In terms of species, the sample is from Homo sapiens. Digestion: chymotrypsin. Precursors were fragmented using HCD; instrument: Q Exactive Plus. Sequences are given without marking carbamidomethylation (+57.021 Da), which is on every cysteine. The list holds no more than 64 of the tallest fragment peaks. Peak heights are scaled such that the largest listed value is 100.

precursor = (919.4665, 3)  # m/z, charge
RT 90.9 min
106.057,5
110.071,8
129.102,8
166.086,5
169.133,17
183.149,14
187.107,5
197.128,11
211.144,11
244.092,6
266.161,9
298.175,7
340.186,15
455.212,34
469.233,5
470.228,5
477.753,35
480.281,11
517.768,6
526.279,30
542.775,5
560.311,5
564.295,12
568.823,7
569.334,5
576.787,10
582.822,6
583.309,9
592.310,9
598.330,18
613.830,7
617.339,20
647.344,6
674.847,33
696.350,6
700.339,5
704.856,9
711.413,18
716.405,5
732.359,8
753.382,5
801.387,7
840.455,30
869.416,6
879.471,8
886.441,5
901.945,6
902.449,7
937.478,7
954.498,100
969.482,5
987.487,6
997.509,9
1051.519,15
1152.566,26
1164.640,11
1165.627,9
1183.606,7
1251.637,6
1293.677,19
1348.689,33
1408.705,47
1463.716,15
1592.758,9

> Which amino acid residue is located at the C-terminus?
Phenylalanine, i.e. F.

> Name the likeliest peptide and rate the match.
LRQAEIENPLEDPVTGDYVHKSVF [0.99]

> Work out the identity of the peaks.
- 954.498: b8
- 1408.705: b12
- 477.753: b8(2+)
- 455.212: PLED internal
- 674.847: y12(2+)
- 1348.689: y12
- 840.455: b7
- 526.279: b9(2+)
- 1152.566: y10
- 617.339: y5
- 1293.677: b11
- 711.413: b6
- 598.330: b5
- 169.133: PV-CO internal
- 1051.519: y9
- 340.186: PLE internal
- 1463.716: y13
- 183.149: PL-CO internal
- 480.281: y4
- 211.144: PL internal
- 1164.640: b10
- 197.128: PV internal
- 576.787: y10(2+)
- 266.161: HK internal
- 1592.758: y14
- 704.856: b12(2+)
- 110.071: imm. H
- 732.359: y13(2+)
- 879.471: y7
- 902.449: y16(2+) M+1
- 937.478: b8-NH3
- 298.175: PVT internal
- 517.768: b9-NH3(2+)
- 582.822: b10(2+)
- 1251.637: y11
- 696.350: b12-NH3(2+)
- 647.344: b11(2+)
- 901.945: y16(2+)
- 244.092: EN internal
- 187.107: SV internal
- 166.086: y1
- 716.405: y6
- 753.382: b13(2+)

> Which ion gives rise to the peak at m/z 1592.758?
m/z 1592.758 is due to y14, that is, the last 14 residues (EDPVTGDYVHKSVF), charge 1+.

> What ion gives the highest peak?
Peak m/z 954.498 -> b8: the first 8 residues (LRQAEIEN), charge 1+.